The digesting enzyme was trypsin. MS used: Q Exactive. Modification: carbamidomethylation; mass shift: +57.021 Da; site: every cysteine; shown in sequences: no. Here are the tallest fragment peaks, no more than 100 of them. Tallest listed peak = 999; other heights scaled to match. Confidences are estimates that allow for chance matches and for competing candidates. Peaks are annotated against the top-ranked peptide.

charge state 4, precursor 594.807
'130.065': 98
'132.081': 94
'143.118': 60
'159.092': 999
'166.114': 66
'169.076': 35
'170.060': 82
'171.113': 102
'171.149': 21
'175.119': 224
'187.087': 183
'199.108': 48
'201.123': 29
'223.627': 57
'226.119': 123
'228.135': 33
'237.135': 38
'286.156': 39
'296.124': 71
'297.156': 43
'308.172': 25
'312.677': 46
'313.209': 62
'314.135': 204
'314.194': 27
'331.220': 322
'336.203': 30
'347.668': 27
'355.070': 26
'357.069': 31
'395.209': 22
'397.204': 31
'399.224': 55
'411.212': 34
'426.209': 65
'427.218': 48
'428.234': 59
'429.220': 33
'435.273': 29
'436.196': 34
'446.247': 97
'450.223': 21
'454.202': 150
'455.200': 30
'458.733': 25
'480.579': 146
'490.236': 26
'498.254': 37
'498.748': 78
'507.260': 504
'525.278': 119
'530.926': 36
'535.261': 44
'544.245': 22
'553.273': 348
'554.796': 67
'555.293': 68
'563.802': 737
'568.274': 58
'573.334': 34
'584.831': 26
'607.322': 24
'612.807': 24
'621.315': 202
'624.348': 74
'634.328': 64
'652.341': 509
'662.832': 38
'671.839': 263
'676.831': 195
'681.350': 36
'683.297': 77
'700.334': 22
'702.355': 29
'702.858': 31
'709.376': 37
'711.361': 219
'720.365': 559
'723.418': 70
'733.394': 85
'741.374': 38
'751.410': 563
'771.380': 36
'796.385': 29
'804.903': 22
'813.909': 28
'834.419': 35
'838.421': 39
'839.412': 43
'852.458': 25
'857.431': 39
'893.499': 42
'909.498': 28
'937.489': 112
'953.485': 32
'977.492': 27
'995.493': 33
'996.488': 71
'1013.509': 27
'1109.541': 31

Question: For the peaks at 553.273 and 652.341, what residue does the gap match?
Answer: Gap 99.068: valine (V), residue mass 99.068.

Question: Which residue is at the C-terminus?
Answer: The residue is arginine (R).

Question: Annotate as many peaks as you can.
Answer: 159.092 imm(W), 166.114 y2++, 171.113 int(PT-CO), 175.119 y1, 199.108 int(PT), 223.627 y3++, 226.119 int(PQ), 228.135 int(AGV), 237.135 int(HV), 286.156 int(VW), 296.124 int(PTD-H2O), 297.156 int(PQA), 308.172 int(AHV), 313.209 y2-H2O, 314.135 int(PTD), 314.194 y2-NH3, 331.220 y2, 336.203 int(HVV), 426.209 a5, 427.218 int(PTDL), 428.234 y3-H2O, 429.220 y3-NH3, 435.273 int(HVVV), 436.196 b5-H2O, 446.247 y3, 450.223 y8-NH3++, 454.202 b5, 455.200 b5 iso1, 458.733 y8++, 480.579 y13+++, 498.254 y9-H2O++, 498.748 y9-NH3++, 507.260 y9++, 525.278 a6, 535.261 b6-H2O, 544.245 y4-NH3, 553.273 b6, 554.796 y10-H2O++, 555.293 y10-NH3++, 563.802 y10++, 568.274 int(PQAGVD), 612.807 y11-NH3++, 621.315 y11++, 624.348 a7, 634.328 b7-H2O, 652.341 b7, 662.832 y12-H2O++, 671.839 y12++, 700.334 y6-NH3, 711.361 y13-H2O++, 720.365 y13++, 723.418 a8, 733.394 b8-H2O, 751.410 b8, 771.380 y7-NH3, 909.498 a9, 937.489 b9, 953.485 y17-NH3++, 995.493 y9-H2O, 996.488 y9-NH3, 1013.509 y9

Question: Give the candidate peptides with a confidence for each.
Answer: SGTAHVVVWPTDLPQAGVDDRR
Estimated confidence: very high
Other possibilities: none in contention

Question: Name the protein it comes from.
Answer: Uncharacterized protein Rv1322 (Rv1322, P9WM27), residues 57 to 78.

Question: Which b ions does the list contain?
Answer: b5, b6, b7, b8 and b9.